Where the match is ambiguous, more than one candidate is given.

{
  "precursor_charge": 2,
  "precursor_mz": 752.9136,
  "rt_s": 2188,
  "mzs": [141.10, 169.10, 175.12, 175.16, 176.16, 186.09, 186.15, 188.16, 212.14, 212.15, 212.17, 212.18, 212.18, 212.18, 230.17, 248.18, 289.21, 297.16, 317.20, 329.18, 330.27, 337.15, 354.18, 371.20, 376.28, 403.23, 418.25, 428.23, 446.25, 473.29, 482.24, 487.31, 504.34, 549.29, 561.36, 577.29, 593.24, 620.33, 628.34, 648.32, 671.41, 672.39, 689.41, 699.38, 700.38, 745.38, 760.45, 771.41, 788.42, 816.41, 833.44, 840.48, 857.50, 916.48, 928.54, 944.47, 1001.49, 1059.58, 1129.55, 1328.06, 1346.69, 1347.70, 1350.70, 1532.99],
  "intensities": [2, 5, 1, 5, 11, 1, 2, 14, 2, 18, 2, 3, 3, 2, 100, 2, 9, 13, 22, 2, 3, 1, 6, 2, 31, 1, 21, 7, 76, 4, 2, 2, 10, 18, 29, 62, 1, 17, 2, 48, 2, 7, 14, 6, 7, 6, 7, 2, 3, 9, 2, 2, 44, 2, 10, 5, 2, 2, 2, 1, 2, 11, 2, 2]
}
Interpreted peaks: [(376.28, "y1"), (504.34, "y2"), (561.36, "y3"), (689.41, "y4"), (760.45, "y5"), (857.50, "y6"), (928.54, "y7"), (1059.58, "y8"), (317.20, "b1"), (446.25, "b2"), (577.29, "b3"), (648.32, "b4"), (745.38, "b5"), (816.41, "b6"), (944.47, "b7"), (1001.49, "b8"), (1129.55, "b9"), (487.31, "y2-17"), (671.41, "y4-18"), (672.39, "y4-17"), (840.48, "y6-17"), (428.23, "b2-18"), (289.21, "a1"), (418.25, "a2"), (549.29, "a3"), (620.33, "a4"), (788.42, "a6"), (916.48, "a7"), (141.10, "int(AP-28)"), (169.10, "int(AP)"), (186.09, "int(QG)"), (297.16, "int(PAQ)"), (354.18, "int(PAQG)"), (482.24, "int(PAQGQ)"), (230.17, "whole tag")]
Ranked matches:
#1 [TMT6plex]-SEMAPAQGQK[TMT6plex] - 99%
PTMs: a TMT 6/10/11-plex tag on the N-terminus and a TMT 6/10/11-plex tag on K10
Theoretical neutral mass: 1503.8121 Da
Mass error: +0.4 ppm
Protein's organism: Mus musculus
Residues the ladder does not order: none

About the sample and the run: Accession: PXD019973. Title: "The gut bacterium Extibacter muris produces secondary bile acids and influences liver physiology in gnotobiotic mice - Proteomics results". The sample is from Mus musculus. Conditions of this sample: material: liver. Digestion: trypsin. Mass spectrometer: Q Exactive HF.